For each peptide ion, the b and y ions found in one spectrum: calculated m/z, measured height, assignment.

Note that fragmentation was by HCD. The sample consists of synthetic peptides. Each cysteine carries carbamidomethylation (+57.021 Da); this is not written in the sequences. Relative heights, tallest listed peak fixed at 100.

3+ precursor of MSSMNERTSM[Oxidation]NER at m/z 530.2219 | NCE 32
175.119(7%) (y1); 219.080(10%) (b2)
306.112(2%) (b3); 418.204(2%) (y3)
455.214(4%) (y7++); 519.735(1%) (y8++)
565.240(1%) (y4); 576.757(14%) (y9++)
642.277(11%) (y10++); 652.272(2%) (y5)
685.793(62%) (y11++); 729.309(100%) (y12++)
753.320(2%) (y6)

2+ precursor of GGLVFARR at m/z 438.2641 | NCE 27
115.050(3%) (b2); 175.119(80%) (y1)
228.134(100%) (b3); 275.166(16%) (y4++)
324.701(33%) (y5++); 327.203(26%) (b4)
331.220(6%) (y2); 381.243(19%) (y6++)
402.257(18%) (y3); 409.753(13%) (y7++)
474.271(8%) (b5); 545.308(2%) (b6)
549.326(56%) (y4); 648.394(18%) (y5)
701.409(40%) (b7)

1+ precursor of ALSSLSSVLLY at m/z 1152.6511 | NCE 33
182.081(3%) (y1); 185.128(52%) (b2)
272.160(50%) (b3); 295.165(16%) (y2)
359.193(82%) (b4); 408.249(10%) (y3)
472.277(100%) (b5); 507.318(2%) (y4)
559.309(48%) (b6); 594.350(4%) (y5)
646.341(35%) (b7); 681.382(15%) (y6)
745.409(44%) (b8); 794.466(2%) (y7)
858.493(27%) (b9); 971.577(3%) (b10)

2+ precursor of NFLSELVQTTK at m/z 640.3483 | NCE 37
147.113(23%) (y1); 248.160(27%) (y2)
262.119(100%) (b2); 349.208(67%) (y3)
375.203(73%) (b3); 462.235(3%) (b4)
477.267(71%) (y4); 576.335(57%) (y5)
591.277(2%) (b5); 689.419(39%) (y6)
704.361(1%) (b6); 818.462(26%) (y7)
905.494(93%) (y8); 1018.578(47%) (y9)

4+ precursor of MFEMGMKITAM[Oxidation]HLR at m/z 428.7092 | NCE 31
175.119(40%) (y1); 213.135(15%) (y3++)
215.116(3%) (y5+++); 279.116(10%) (b2)
286.652(8%) (y4++); 288.203(38%) (y2)
322.171(8%) (y5++); 372.695(18%) (y6++)
391.879(9%) (y10+++); 408.159(6%) (b3)
425.262(64%) (y3); 435.559(14%) (y11+++)
493.284(39%) (y8++); 527.596(5%) (y13+++)
558.804(14%) (y9++); 572.297(18%) (y4)
587.315(76%) (y10++); 596.221(2%) (b5)
643.334(31%) (y5); 652.835(100%) (y11++)
717.357(34%) (y12++); 744.382(79%) (y6)
857.466(44%) (y7); 985.561(10%) (y8)

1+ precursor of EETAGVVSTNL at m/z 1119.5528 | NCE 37
132.102(3%) (y1); 246.145(55%) (y2)
259.092(100%) (b2); 347.193(12%) (y3)
360.140(73%) (b3); 431.177(15%) (b4)
434.225(6%) (y4); 488.199(84%) (b5)
587.267(51%) (b6)

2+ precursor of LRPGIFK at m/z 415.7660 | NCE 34
147.113(100%) (y1); 270.192(27%) (b2)
294.181(44%) (y2); 342.713(3%) (b6++)
424.267(28%) (b4); 537.351(93%) (b5)
561.340(21%) (y5); 684.419(37%) (b6)
717.441(4%) (y6)

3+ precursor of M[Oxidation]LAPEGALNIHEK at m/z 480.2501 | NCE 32
147.113(13%) (y1); 207.111(1%) (y3++)
261.127(94%) (b2); 263.653(4%) (y4++)
276.155(27%) (y2); 320.674(11%) (y5++)
332.164(72%) (b3); 377.216(21%) (y6++)
412.735(5%) (y7++); 413.214(70%) (y3)
429.217(7%) (b4); 441.246(10%) (y8++)
505.767(5%) (y9++); 526.298(29%) (y4)
554.293(100%) (y10++); 558.259(2%) (b5)
582.298(5%) (b11++); 589.812(22%) (y11++)
615.281(15%) (b6); 640.341(65%) (y5)
686.318(13%) (b7); 753.425(29%) (y6)
799.402(1%) (b8); 824.462(6%) (y7)
881.484(36%) (y8); 913.445(1%) (b9)
1010.527(20%) (y9); 1026.529(1%) (b10)
1107.579(3%) (y10)

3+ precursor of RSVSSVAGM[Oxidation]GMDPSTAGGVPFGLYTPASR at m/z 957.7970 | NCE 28
175.119(2%) (y1); 262.151(1%) (y2)
343.209(2%) (b3); 430.241(20%) (y4)
474.732(1%) (b10++); 517.273(2%) (b5)
531.289(12%) (y5); 554.793(54%) (y10++)
597.766(3%) (b12++); 604.327(2%) (y11++)
616.341(10%) (b6); 646.292(2%) (b13++)
687.378(13%) (b7); 694.352(15%) (y6)
740.332(1%) (b15++); 744.400(4%) (b8)
775.851(3%) (b16++); 804.361(3%) (b17++)
807.436(5%) (y7); 832.872(12%) (b18++)
839.433(4%) (y17++); 864.457(18%) (y8)
882.406(8%) (b19++); 891.435(3%) (b9)
948.457(2%) (b10); 1011.526(6%) (y9)
1079.497(6%) (b11); 1108.579(100%) (y10)
1194.524(22%) (b12); 1207.647(2%) (y11)
1264.668(4%) (y12); 1321.690(11%) (y13)
1378.609(2%) (b14); 1392.727(4%) (y14)
1479.657(1%) (b15); 1493.775(2%) (y15)
1550.694(2%) (b16); 1664.737(2%) (b18)
1763.805(9%) (b19)

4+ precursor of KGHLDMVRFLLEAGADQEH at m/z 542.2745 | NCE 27
156.077(15%) (y1); 264.606(4%) (y4++)
276.150(3%) (b5++); 285.119(7%) (y2)
300.125(9%) (y5++); 323.183(3%) (b3)
328.635(12%) (y6++); 341.671(1%) (b6++)
364.154(15%) (y7++); 399.890(9%) (b10+++)
413.178(8%) (y3); 428.675(1%) (y8++)
436.267(2%) (b4); 437.585(6%) (b11+++)
469.255(1%) (b8++); 480.599(18%) (b12+++)
504.278(6%) (b13+++); 523.285(2%) (b14+++)
528.205(47%) (y4); 542.790(9%) (b9++)
551.294(2%) (b5); 599.242(18%) (y5)
599.332(39%) (b10++); 655.874(59%) (b11++)
656.263(48%) (y6); 682.334(1%) (b6)
693.344(1%) (y12++); 720.395(100%) (b12++)
727.301(21%) (y7); 755.914(20%) (b13++)
784.424(30%) (b14++); 808.398(2%) (y14++)
819.943(2%) (b15++); 856.343(4%) (y8)
865.912(1%) (y15++); 877.456(1%) (b16++)

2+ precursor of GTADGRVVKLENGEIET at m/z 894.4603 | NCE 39
120.066(14%) (y1); 159.076(30%) (b2)
249.108(6%) (y2); 345.140(8%) (b4)
402.162(6%) (b5); 499.293(7%) (b10++)
558.263(60%) (b6); 563.814(14%) (b11++)
620.836(5%) (b12++); 649.347(8%) (b13++)
657.331(36%) (b7); 713.868(10%) (b14++)
756.400(100%) (b8); 884.495(61%) (b9)
997.579(21%) (b10); 1126.621(26%) (b11)
1240.664(6%) (b12); 1297.686(5%) (b13)
1426.729(15%) (b14)

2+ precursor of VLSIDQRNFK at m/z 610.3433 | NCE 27
147.113(14%) (y1); 213.160(49%) (b2)
294.181(2%) (y2); 300.192(21%) (b3)
346.696(7%) (y5++); 404.209(2%) (y6++)
460.751(13%) (y7++); 504.267(100%) (y8++)
528.303(10%) (b5); 537.291(2%) (b9++)
560.809(64%) (y9++); 564.325(3%) (y4)
692.384(45%) (y5); 807.411(33%) (y6)
812.462(2%) (b7); 920.495(17%) (y7)
926.505(7%) (b8); 1007.527(98%) (y8)
1073.574(13%) (b9); 1120.611(6%) (y9)

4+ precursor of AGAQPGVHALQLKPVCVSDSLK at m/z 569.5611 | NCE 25
129.066(12%) (b2); 147.113(2%) (y1)
200.103(28%) (b3); 260.197(1%) (y2)
275.148(1%) (y5++); 324.682(1%) (y6++)
328.162(15%) (b4); 347.229(2%) (y3)
359.685(1%) (b8++); 395.204(1%) (b9++)
404.697(1%) (y7++); 424.579(1%) (b13+++)
425.214(1%) (b5); 451.746(1%) (b10++)
458.587(1%) (y12+++); 462.256(1%) (y4)
482.236(1%) (b6); 489.953(1%) (b15+++)
502.758(5%) (y9++); 515.775(6%) (b11++)
543.296(1%) (b16+++); 549.288(1%) (y5)
565.647(2%) (y15+++); 566.805(1%) (y10++)
572.317(1%) (b12++); 581.304(1%) (b7)
598.670(1%) (y16+++); 617.677(3%) (y17+++)
623.347(1%) (y11++); 636.365(1%) (b13++)
643.672(1%) (b19+++); 648.356(1%) (y6)
650.028(100%) (y18+++); 672.683(1%) (b20+++)
687.376(19%) (y12++); 692.714(3%) (y19+++)
716.393(5%) (y20+++); 718.363(1%) (b8)
735.400(13%) (y21+++); 743.919(1%) (y13++)
779.437(1%) (y14++); 808.387(1%) (y7)
814.440(1%) (b16++); 847.967(1%) (y15++)
897.501(1%) (y16++); 902.484(1%) (b10)
907.455(1%) (y8); 926.011(1%) (y17++)
974.538(4%) (y18++); 1004.508(4%) (y9)
1008.520(1%) (b20++); 1030.543(1%) (b11)
1245.687(1%) (y11)